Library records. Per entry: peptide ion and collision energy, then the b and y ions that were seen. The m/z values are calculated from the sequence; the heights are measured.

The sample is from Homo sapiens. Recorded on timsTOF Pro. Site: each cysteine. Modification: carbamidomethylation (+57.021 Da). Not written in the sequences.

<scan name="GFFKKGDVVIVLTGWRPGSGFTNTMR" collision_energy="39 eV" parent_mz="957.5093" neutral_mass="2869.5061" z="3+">
<productMz>352.166 480.261 608.355 780.404 879.472 946.994 970.441 1067.494 1132.086 1196.134</productMz>
<int>291 635 822 531 229 999 104 104 260 250</int>
<label>"b3" "b4" "b5" "b7" "b8" "y17^2" "y9" "y10" "y21^2" "y22^2"</label>
</scan>

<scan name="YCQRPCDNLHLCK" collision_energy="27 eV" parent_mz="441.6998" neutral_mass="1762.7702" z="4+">
<productMz>279.147 307.143 420.228 557.286 578.766 608.261 656.816 672.782 784.413</productMz>
<int>518 300 999 218 500 218 545 454 390</int>
<label>"y4^2" "y2" "y3" "y4" "y9^2" "b4" "y10^2" "b10^2" "y6"</label>
</scan>

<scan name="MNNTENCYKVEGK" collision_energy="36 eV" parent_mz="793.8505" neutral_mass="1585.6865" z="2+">
<productMz>246.091 333.177 432.245 461.181 560.340 590.224 704.267 723.404 883.434 997.477</productMz>
<int>252 673 221 547 999 105 105 558 252 221</int>
<label>"b2" "y3" "y4" "b4" "y5" "b5" "b6" "y6" "y7" "y8"</label>
</scan>

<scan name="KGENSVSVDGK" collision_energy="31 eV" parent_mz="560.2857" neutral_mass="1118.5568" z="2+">
<productMz>204.134 319.161 505.262 615.310 691.362 702.342 916.437 991.469</productMz>
<int>541 963 999 614 301 132 855 590</int>
<label>"y2" "y3" "y5" "b6" "y7" "b7" "b9" "y10"</label>
</scan>

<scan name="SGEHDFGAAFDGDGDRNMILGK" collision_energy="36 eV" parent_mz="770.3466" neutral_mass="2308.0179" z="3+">
<productMz>204.134 274.103 317.218 411.162 416.247 430.302 502.271 526.189 559.785 561.343 588.296 596.239 673.258 719.343 730.279 754.862 790.380 801.316 817.827 818.891 831.487 872.353 874.848 892.425 940.369 949.939 996.911 1003.535 1018.468 1053.453 1081.964 1082.990 1290.611 1306.497</productMz>
<int>639 80 639 456 320 288 576 464 256 416 999 344 559 232 280 184 440 400 224 536 304 304 384 304 663 288 456 288 456 623 384 208 208 168</int>
<label>"y2" "b3" "y3" "b4" "y7^2" "y4" "y9^2" "b5" "y10^2" "y5" "y11^2" "b12^2" "b6" "y13^2" "b7" "y14^2" "y15^2" "b8" "b16^2" "y16^2" "y7" "b9" "b17^2" "y17^2" "b18^2" "y18^2" "b19^2" "y9" "y19^2" "b20^2" "b21^2" "y20^2" "y12" "b13"</label>
</scan>

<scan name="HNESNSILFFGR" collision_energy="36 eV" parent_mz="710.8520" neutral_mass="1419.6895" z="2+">
<productMz>232.140 252.109 379.209 381.152 468.184 526.277 582.227 639.361 669.259 752.445 782.343 839.477 895.427 953.520 1040.552 1042.495 1169.595 1189.564 1246.585 1283.638</productMz>
<int>96 999 730 855 221 634 288 586 538 365 403 730 106 442 615 480 221 106 106 202</int>
<label>"y2" "b2" "y3" "b3" "b4" "y4" "b5" "y5" "b6" "y6" "b7" "y7" "b8" "y8" "y9" "b9" "y10" "b10" "b11" "y11"</label>
</scan>

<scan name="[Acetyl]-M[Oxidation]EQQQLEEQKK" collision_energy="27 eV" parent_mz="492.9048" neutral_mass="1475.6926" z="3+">
<productMz>266.658 275.208 532.309 661.352 816.356 945.398</productMz>
<int>472 212 999 503 362 425</int>
<label>"y4^2" "y2" "y4" "y5" "b6" "b7"</label>
</scan>

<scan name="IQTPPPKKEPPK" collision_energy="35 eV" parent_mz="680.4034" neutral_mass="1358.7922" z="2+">
<productMz>244.166 341.218 470.261 598.356 762.451 890.546 1116.641</productMz>
<int>710 243 999 551 588 551 831</int>
<label>"y2" "y3" "y4" "y5" "b7" "b8" "b10"</label>
</scan>

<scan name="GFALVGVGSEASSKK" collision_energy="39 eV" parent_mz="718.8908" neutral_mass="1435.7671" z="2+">
<productMz>205.097 275.208 276.134 362.240 389.218 449.272 488.287 520.309 545.308 644.377 649.352 736.384 793.405 892.473 949.495 1048.563 1161.647 1232.684</productMz>
<int>102 112 709 188 122 247 191 228 76 228 168 270 663 185 999 307 250 165</int>
<label>"b2" "y2" "b3" "y3" "b4" "y4" "b5" "y5" "b6" "b7" "y6" "y7" "y8" "y9" "y10" "y11" "y12" "y13"</label>
</scan>

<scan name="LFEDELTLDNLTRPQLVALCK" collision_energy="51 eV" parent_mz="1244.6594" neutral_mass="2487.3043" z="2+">
<productMz>307.143 390.202 420.228 491.265 590.333 634.272 703.417 747.356 848.404 928.528 1076.515 1560.790</productMz>
<int>893 151 151 999 711 984 878 166 182 620 666 348</int>
<label>"y2" "b3" "y3" "y4" "y5" "b5" "y6" "b6" "b7" "y8" "b9" "b13"</label>
</scan>

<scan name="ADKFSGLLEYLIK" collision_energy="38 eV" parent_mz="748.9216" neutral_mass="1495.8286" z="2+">
<productMz>260.197 315.166 373.281 462.235 536.344 549.267 606.288 665.387 719.372 778.471 832.456 891.555 948.576 961.499 1035.609 1124.562 1182.677 1237.646 1350.730</productMz>
<int>219 759 812 770 468 531 333 416 406 302 458 250 999 489 531 531 416 146 343</int>
<label>"y2" "b3" "y3" "b4" "y4" "b5" "b6" "y5" "b7" "y6" "b8" "y7" "y8" "b9" "y9" "b10" "y10" "b11" "b12"</label>
</scan>